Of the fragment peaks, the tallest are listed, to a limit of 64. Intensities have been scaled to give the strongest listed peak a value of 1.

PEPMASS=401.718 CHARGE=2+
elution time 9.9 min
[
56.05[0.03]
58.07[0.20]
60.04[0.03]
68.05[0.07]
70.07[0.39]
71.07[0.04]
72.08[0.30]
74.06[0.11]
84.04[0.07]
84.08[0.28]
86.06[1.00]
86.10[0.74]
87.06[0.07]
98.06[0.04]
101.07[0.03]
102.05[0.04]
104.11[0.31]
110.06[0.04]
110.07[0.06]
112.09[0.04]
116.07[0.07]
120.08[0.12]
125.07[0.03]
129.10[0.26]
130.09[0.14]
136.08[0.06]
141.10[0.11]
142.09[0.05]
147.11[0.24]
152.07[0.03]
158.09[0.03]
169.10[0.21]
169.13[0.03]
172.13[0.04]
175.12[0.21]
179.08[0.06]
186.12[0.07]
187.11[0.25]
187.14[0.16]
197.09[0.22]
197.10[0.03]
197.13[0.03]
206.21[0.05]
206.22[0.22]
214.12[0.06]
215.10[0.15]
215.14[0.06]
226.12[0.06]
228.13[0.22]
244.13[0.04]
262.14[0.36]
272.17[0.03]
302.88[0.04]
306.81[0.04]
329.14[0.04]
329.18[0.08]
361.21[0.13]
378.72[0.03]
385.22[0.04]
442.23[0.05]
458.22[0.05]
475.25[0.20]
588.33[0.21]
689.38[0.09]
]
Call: [+42.0106]-ATLNVDK
Confidence: 90%
Formula: C34H59N9O13
Monoisotopic mass: 801.4232 Da
Share of listed intensity explained: 65%
Cleavages seen: 6 of 6
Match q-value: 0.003
Observed mass: 801.421 Da
Stretches of unproven order: none
Matched peaks:
[
56.05[0.03] <?>
58.07[0.20] <?>
60.04[0.03] <?>
68.05[0.07] <?>
70.07[0.39] <?>
71.07[0.04] <?>
72.08[0.30] <imm V>
74.06[0.11] <imm T>
84.04[0.07] <?>
84.08[0.28] <imm K-NH3>
86.06[1.00] <a1>
86.10[0.74] <imm L/I>
87.06[0.07] <imm N>
98.06[0.04] <?>
101.07[0.03] <?>
102.05[0.04] <?>
104.11[0.31] <?>
110.06[0.04] <?>
110.07[0.06] <?>
112.09[0.04] <?>
116.07[0.07] <?>
120.08[0.12] <?>
125.07[0.03] <?>
129.10[0.26] <y1-H2O>
130.09[0.14] <y1-NH3>
136.08[0.06] <?>
141.10[0.11] <?>
142.09[0.05] <?>
147.11[0.24] <y1>
152.07[0.03] <?>
158.09[0.03] <?>
169.10[0.21] <?>
169.13[0.03] <?>
172.13[0.04] <?>
175.12[0.21] <?>
179.08[0.06] <?>
186.12[0.07] <internal-NV-CO>
187.11[0.25] <a2>
187.14[0.16] <internal-TL-CO>
197.09[0.22] <b2-H2O>
197.10[0.03] <?>
197.13[0.03] <internal-TL-H2O>
206.21[0.05] <?>
206.22[0.22] <?>
214.12[0.06] <internal-NV>
215.10[0.15] <b2>
215.14[0.06] <internal-TL>
226.12[0.06] <?>
228.13[0.22] <internal-LN>
244.13[0.04] <y2-H2O>
262.14[0.36] <y2>
272.17[0.03] <?>
302.88[0.04] <?>
306.81[0.04] <?>
329.14[0.04] <internal-NVD>
329.18[0.08] <internal-TLN>
361.21[0.13] <y3>
378.72[0.03] <?>
385.22[0.04] <?>
442.23[0.05] <b4>
458.22[0.05] <y4-NH3>
475.25[0.20] <y4>
588.33[0.21] <y5>
689.38[0.09] <y6>
]

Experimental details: Organism(s): Mus musculus. Recorded for this sample: genotype: wild type; treatment: IgG control pull-down. Protease used: trypsin. Instrument: Q Exactive, HCD.